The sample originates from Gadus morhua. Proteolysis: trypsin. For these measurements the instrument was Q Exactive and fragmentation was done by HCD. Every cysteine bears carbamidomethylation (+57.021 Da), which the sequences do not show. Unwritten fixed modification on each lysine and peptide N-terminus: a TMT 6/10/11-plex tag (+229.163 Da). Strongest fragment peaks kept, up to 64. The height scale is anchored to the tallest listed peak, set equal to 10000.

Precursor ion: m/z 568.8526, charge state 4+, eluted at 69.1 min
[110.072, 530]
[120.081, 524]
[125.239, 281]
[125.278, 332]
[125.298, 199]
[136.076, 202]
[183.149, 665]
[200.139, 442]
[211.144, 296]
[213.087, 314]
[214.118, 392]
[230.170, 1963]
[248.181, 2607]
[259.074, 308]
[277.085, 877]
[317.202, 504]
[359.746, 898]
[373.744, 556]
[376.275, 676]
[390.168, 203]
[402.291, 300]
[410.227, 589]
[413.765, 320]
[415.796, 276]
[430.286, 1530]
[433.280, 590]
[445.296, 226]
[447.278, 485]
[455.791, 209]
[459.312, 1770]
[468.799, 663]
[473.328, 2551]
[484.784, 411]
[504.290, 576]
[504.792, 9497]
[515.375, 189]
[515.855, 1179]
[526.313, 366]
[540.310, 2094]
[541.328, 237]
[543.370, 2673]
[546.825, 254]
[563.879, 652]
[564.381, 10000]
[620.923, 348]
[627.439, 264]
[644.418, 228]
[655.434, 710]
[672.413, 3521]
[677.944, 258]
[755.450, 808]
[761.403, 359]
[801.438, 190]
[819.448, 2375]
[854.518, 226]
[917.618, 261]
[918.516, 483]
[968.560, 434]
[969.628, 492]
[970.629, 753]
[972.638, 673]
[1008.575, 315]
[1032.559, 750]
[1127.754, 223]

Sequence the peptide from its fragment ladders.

The precursor at m/z 568.8526, charge 4+, has a neutral mass of 2271.381 Da.

y series read C-terminus first; origin at water plus a proton (19.018):
y1 376.275: +357.257 = K(+229.16)
y2 473.328: +97.053 = P
y4 917.618: +444.290 = a gap, perhaps K(+229.16) + S
y6 1127.754: +210.136 = a gap, perhaps L/I + P
Gap between the last y ion and the whole peptide (MH+): 1144.63 = an unread stretch

The b ladder begins at 1.007 (a proton) and is read from the N-terminus:
b1 317.202: +316.195 = S with the terminal +229.16
b2 430.286: +113.084 = L/I
b3 543.370: +113.084 = L/I
b4 672.413: +129.043 = E
b5 819.448: +147.035 = M(+15.99)
b6 918.516: +99.068 = V
b7 1032.559: +114.043 = N

From b 1032.559, y 1127.754 and the neutral mass: 113.08 = L/I

So far the sequence reads SLLEM(+15.99)VNL(210.136 Da)(444.290 Da)PK, with masses in place of the unread parts. Each L may be isoleucine.

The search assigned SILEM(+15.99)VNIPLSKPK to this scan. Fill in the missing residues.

Gap 210.136 -> PL (210.137)
Gap 444.290 -> SK(+229.16) (444.290)
Peptide mass: 2271.384 Da (calculated).

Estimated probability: 99%
Fragment matches: 376.275 -> y1; 473.328 -> y2; 415.796 -> y3^2; 917.618 -> y4; 459.312 -> y4^2; 515.855 -> y5^2; 1127.754 -> y6; 564.381 -> y6^2; 620.923 -> y7^2; 677.944 -> y8^2; 317.202 -> b1; 430.286 -> b2; 543.370 -> b3; 672.413 -> b4; 819.448 -> b5; 918.516 -> b6; 1032.559 -> b7; 755.450 -> b5-CH4SO; 801.438 -> b5-H2O; 854.518 -> b6-CH4SO; 968.560 -> b7-CH4SO; 402.291 -> a2; 515.375 -> a3; 644.418 -> a4; 183.149 -> internal-IP-CO; 211.144 -> internal-IP; 214.118 -> internal-VN; 259.074 -> internal-EM(+15.99)-H2O; 277.085 -> internal-EM(+15.99); 390.168 -> internal-LEM(+15.99); 445.296 -> internal-SK; 655.434 -> internal-PLSK; 230.170 -> intact tag